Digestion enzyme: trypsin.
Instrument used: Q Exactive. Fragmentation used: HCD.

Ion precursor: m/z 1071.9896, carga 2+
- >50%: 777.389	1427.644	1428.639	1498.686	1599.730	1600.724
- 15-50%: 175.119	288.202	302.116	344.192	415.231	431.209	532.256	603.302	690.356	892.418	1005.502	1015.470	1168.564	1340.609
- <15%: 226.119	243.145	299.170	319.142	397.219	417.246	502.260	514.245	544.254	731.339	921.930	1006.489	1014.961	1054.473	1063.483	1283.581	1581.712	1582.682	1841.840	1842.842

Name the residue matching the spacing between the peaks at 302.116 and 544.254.
Gap 242.138: lysine (K) with a diglycine remnant of ubiquitin, residue mass 242.138.

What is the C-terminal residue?
Arginine (R)

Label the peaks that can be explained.
y1 +R 175.119
y2 +L 288.202
y3 +E 417.246
y5 +SW 690.356
y6 +S 777.389
y7 +D 892.418
y8 +I 1005.502
y9 +Y 1168.564
y10 +D 1283.581
y11 +G 1340.609
y12 +S 1427.644
y13 +A 1498.686
y14 +T 1599.730
y17^2+ +GMK[+114.0429] 1015.470
b3 +[+42.0106]-AGM 302.116
b4 +K[+114.0429] 544.254
y14-H2O 1581.712
precursor-NH3^2+ 1063.483
internal K[+114.0429]T 344.192
internal K[+114.0429]TA-H2O 397.219
internal K[+114.0429]TA 415.231
internal GMK[+114.0429] 431.209
internal K[+114.0429]TAS 502.260
internal GMK[+114.0429]T 532.256
y12 isotope 1428.639
y14 isotope 1600.724

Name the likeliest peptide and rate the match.
[+42.0106]-AGMK[+114.0429]TASGDYIDSSWELR - 99%

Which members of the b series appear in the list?
b3 and b4.

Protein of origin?
Fermitin family homolog 3 (Fermt3, Q8K1B8), residues 2 to 19.